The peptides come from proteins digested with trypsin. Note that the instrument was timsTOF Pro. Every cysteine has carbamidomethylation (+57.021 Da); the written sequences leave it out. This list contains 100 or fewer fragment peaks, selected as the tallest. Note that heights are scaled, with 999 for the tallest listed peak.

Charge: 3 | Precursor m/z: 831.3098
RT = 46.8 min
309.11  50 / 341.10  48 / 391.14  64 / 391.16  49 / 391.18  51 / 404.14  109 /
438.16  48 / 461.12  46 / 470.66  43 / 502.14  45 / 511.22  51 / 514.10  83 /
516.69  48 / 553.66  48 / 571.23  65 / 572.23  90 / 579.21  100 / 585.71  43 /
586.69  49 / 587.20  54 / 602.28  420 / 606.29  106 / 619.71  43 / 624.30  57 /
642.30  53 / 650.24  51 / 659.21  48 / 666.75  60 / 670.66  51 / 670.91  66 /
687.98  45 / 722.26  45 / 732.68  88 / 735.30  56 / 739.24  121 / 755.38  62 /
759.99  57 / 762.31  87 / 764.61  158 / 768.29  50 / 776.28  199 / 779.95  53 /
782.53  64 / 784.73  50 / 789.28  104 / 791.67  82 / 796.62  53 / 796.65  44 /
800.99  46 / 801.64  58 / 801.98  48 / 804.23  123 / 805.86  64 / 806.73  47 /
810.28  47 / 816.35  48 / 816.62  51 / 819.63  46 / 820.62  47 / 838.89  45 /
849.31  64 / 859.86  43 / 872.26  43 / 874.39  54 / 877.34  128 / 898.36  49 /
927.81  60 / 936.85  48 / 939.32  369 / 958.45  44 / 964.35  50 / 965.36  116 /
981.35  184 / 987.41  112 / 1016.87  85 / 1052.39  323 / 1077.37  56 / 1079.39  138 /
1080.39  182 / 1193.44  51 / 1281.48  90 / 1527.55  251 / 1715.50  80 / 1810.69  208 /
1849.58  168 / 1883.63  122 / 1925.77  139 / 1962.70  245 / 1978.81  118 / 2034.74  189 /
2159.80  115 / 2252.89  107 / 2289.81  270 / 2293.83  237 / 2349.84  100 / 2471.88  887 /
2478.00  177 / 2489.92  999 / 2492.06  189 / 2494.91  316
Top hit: WGM(+15.99)GMCAELCSNDSDCPNDEK
Match confidence: 0.65
Competing matches: WGMGM(+15.99)CAELCSNDSDCPNDEK, 0.25
These differ only in where the modification sits.
Peak assignments (best match): {"y3 +DEK": 391.18, "y5 +PN": 602.28, "y6 +C": 762.31, "y7 +D": 877.34, "y9 +DS": 1079.39, "y10 +N": 1193.44, "b3 +WGM(+15.99)": 391.14, "b5 +GM": 579.21, "b6 +C": 739.24, "b7 +A": 810.28, "b8 +E": 939.32, "b9 +L": 1052.39, "y13-H2O^2": 768.29, "y9 M+1": 1080.39}